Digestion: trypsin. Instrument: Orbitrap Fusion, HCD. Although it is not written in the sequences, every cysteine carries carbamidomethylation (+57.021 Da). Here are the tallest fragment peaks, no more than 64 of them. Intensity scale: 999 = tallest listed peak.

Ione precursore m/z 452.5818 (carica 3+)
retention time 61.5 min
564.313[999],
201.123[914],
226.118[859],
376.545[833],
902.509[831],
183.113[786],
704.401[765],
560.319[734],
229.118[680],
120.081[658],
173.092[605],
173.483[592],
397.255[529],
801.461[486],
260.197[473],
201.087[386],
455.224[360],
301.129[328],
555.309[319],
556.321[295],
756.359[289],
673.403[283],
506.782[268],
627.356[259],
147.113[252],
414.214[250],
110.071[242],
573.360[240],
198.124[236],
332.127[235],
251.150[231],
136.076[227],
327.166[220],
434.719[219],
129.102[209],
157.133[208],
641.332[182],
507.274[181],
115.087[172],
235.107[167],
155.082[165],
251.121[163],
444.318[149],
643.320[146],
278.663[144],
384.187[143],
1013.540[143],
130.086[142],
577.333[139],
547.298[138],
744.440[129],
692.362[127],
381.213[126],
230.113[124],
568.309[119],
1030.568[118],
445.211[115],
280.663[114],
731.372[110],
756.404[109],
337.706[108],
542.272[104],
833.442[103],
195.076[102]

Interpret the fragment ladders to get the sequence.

In neutral form, the 3+ precursor at m/z 452.5818 has a mass of 1354.724 Da.

y ions: C-terminus first, starting mass water plus a proton (19.018):
y1 147.113: +128.095 = K
y2 260.197: +113.084 = L/I
y3 397.255: +137.058 = H
y4 560.319: +163.064 = Y
y5 673.403: +113.084 = L/I
y6 744.440: +71.037 = A
y7 801.461: +57.021 = G
y8 902.509: +101.048 = T
y9 1030.568: +128.059 = Q
Between the last y ion and the whole peptide (MH+): 325.16 = an open gap

What the steps support is [325.16 Da]QTGALYHLK; they leave the rest open. Any L could be I.

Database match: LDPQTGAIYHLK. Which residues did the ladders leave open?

LDP weighs 325.164, for the gap of 325.16.
Whole peptide: calculated 1354.725 Da, measured 1354.724.

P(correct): 0.99
Peak labels: 110.071 H immonium; 129.102 y1-H2O; 130.086 y1-NH3; 136.076 Y immonium; 147.113 y1; 198.124 internal-PQ-CO; 201.123 a2; 226.118 internal-PQ; 229.118 b2; 230.113 internal-QT; 251.150 internal-HL; 260.197 y2; 280.663 y4^2; 301.129 internal-YH; 327.166 internal-PQT; 376.545 y10^3; 384.187 internal-PQTG; 397.255 y3; 414.214 internal-IYH; 455.224 internal-PQTGA; 506.782 y9-H2O^2; 507.274 y9-NH3^2; 555.309 y10-H2O^2; 560.319 y4; 564.313 y10^2; 568.309 internal-PQTGAI; 673.403 y5; 744.440 y6; 801.461 y7; 902.509 y8; 1013.540 y9-NH3; 1030.568 y9